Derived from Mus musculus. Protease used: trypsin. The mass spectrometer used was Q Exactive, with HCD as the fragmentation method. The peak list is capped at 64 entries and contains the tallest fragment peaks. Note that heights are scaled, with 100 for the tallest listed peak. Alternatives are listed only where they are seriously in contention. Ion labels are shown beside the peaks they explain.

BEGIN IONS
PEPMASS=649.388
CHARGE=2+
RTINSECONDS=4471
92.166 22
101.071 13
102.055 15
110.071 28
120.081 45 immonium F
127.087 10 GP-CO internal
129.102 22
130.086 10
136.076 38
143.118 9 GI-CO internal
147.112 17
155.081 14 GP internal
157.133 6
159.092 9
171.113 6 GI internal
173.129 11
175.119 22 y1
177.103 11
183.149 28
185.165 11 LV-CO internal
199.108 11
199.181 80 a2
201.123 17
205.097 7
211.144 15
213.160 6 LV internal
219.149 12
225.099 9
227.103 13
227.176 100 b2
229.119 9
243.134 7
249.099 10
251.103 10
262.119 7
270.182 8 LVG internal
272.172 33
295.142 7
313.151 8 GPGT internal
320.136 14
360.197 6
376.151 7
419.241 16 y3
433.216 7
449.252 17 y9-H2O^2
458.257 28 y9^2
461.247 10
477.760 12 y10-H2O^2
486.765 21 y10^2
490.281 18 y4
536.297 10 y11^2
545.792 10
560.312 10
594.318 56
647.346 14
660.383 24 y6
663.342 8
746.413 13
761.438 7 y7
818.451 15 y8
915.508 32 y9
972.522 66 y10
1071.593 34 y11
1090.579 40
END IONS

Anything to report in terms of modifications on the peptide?
No, none.

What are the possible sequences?
ILVGPGTGIAPFR
Confidence in the match: 0.99

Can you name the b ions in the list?
b2.

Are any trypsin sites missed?
None were missed.

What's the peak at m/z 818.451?
Ion: y8. m/z: 818.451. Corresponds to the last 8 residues (GTGIAPFR), charge 1+.